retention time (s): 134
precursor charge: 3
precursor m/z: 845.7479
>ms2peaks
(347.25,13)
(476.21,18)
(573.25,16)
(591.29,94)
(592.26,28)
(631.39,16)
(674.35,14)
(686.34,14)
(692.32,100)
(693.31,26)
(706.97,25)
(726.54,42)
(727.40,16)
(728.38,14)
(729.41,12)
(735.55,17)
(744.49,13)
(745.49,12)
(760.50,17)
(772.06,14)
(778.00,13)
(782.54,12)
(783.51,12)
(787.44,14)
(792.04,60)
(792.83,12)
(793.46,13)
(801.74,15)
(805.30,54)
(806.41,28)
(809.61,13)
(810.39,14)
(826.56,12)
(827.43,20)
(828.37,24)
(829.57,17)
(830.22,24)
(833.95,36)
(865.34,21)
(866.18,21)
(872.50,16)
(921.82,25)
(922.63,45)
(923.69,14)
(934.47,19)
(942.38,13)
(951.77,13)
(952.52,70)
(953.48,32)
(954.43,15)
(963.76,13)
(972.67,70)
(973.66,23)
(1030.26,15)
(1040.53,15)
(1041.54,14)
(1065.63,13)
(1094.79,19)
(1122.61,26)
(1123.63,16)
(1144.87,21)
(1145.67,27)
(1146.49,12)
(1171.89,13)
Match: [Acetyl]-WDEVGVDVVAEATGLFLTDETAR
Estimated confidence: 0.40
Not ruled out: [Acetyl]-WDEVGVDVVAEATGIFLTDETAR [0.40]
Observed mass: 2534.222 Da
Assigned peaks for the first candidate:
| m/z | ion |
|---|---|
| 692.32 | y6 |
| 591.29 | y5 |
| 952.52 | y8 |
| 805.30 | y7 |
| 922.63 | b17++ |
| 953.48 | y8 isotope |
| 592.26 | y5 isotope |
| 806.41 | y7 isotope |
| 693.31 | y6 isotope |
| 1122.61 | y10 |
| 866.18 | b16++ |
| 934.47 | y8-H2O |
| 476.21 | y4 |
| 1123.63 | y10 isotope |
| 573.25 | y5-H2O |
| 787.44 | y7-H2O |
| 674.35 | y6-H2O |
| 1065.63 | y9 |
| 942.38 | b8 |
| 347.25 | y3 |

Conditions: Proteolysis: trypsin. The data come from LTQ Orbitrap Velos. Fragment masses are of low resolution, good to about 0.5 m/z.